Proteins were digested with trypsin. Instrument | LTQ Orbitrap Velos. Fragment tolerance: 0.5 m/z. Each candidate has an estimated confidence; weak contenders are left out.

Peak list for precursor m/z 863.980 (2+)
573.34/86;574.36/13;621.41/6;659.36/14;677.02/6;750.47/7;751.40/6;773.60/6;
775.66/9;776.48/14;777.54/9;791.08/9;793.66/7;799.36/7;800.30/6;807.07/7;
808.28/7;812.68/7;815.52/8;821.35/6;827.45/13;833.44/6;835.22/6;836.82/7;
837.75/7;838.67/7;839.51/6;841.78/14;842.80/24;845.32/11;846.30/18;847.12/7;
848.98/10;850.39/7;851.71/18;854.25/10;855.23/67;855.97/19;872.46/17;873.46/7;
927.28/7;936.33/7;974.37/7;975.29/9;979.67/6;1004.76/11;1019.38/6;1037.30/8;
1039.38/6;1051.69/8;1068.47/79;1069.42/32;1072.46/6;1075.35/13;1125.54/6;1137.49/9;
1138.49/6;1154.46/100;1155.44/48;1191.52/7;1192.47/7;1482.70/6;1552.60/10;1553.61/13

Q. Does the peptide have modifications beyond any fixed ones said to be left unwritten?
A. No modification to report.

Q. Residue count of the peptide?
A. It contains 15 residues.

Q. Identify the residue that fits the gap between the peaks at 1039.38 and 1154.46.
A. A gap of 115.08 fits aspartate (D), residue mass 115.03.

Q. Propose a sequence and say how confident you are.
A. LNFQRPVPSDITIAR (almost certain)

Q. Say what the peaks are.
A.
573.34 y5
872.46 y8 +PSD
1068.47 y10 +PV
677.02 y12++ +QR
750.47 y13++ +F
659.36 b5
1039.38 b9
1154.46 b10 +D
1552.60 b14
1482.70 y13-NH3
1137.49 b10-NH3
827.45 a7
855.23 prec-H2O++
574.36 y5 isotope
873.46 y8 isotope
1069.42 y10 isotope
1138.49 b10-NH3 isotope
1155.44 b10 isotope